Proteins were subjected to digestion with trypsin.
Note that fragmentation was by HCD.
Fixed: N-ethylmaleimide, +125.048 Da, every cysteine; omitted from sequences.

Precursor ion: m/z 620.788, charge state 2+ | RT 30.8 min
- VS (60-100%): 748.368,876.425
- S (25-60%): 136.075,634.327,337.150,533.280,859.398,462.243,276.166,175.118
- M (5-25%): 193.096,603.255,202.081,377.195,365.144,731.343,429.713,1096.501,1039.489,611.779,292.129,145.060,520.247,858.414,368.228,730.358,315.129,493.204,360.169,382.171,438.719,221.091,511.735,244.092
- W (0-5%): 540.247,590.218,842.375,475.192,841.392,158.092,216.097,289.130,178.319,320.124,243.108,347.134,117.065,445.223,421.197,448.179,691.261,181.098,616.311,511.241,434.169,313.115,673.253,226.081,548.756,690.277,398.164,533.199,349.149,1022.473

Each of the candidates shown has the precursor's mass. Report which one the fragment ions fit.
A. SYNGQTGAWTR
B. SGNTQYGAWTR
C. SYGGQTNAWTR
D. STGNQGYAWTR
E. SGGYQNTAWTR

E, SGGYQNTAWTR. For the b and y ions, the match counts are 7 for A, 7 for B, 9 for C, 4 for D and 16 for E.

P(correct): 99%
Interpreted peaks: y1 = 175.118, y2 = 276.166, y3 = 462.243, y4 = 533.280, y5 = 634.327, y6 = 748.368, y7 = 876.425, y7^2+ = 438.719, y8 = 1039.489, y8^2+ = 520.247, y9 = 1096.501, y9^2+ = 548.756, b2 = 145.060, b3 = 202.081, b4 = 365.144, b5 = 493.204, y1-17 = 158.092, y5-18 = 616.311, y6-18 = 730.358, y6-17 = 731.343, y7-18 = 858.414, y7-17 = 859.398, y7-18^2+ = 429.713, y8-17 = 1022.473, y8-18^2+ = 511.241, y8-17^2+ = 511.735, y9-17^2+ = 540.247, b4-18 = 347.134, b5-18 = 475.192, b6-17 = 590.218, b7-18 = 690.277, b7-17 = 691.261, a2 = 117.065, a4 = 337.150, p-18^2+ = 611.779, internal-GY-28 = 193.096, internal-NT = 216.097, internal-GY = 221.091, internal-QN = 243.108, internal-YQ = 292.129, internal-GYQ = 349.149, immonium Y = 136.075